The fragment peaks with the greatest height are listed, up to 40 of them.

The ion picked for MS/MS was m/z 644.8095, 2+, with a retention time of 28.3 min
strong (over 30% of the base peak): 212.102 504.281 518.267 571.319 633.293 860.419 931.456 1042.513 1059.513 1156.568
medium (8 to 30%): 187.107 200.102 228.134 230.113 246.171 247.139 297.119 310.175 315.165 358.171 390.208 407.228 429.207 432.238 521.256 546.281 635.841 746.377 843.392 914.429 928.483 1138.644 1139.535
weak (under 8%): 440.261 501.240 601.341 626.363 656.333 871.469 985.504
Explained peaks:
mz,ion
390.208,y3 +SQR
518.267,y4 +Q
633.293,y5 +D
746.377,y6 +L
860.419,y7 +N
931.456,y8 +A
1059.513,y9 +Q
230.113,b2 +[Carbamyl]-SV
358.171,b3 +Q
429.207,b4 +A
656.333,b6 +NL
501.240,y4-NH3
843.392,y7-NH3
914.429,y8-NH3
521.256,y9-H2O²⁺
212.102,b2-H2O
200.102,internal-QA
228.134,internal-VQ
ID: [Carbamyl]-SVQANLDQSQR (90%)
Chemical formula: C50H85N19O21
Matched intensity: 57%
Source protein: Inverted formin-2 (INF2, Q27J81)
Location: 359-369
Order not shown by the fragments: S1-V2, S9-R11

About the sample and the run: The sample material stems from Homo sapiens. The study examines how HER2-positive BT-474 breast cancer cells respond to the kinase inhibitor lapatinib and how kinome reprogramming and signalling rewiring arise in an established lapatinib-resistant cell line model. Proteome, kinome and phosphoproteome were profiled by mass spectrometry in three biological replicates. BT-474 cell lysates digested; full proteome fractionated by hydrophilic strong anion exchange (24 fractions) and phosphopeptides enriched and fractionated (4 fractions); LC-MS/MS on a Q Exactive. Sample conditions: strain: BT-474; material: cultured breast cancer cells; extract: full proteome, hydrophilic strong anion exchange fractionation; fraction: 4. The digest was prepared with trypsin. Precursor fragmentation: HCD.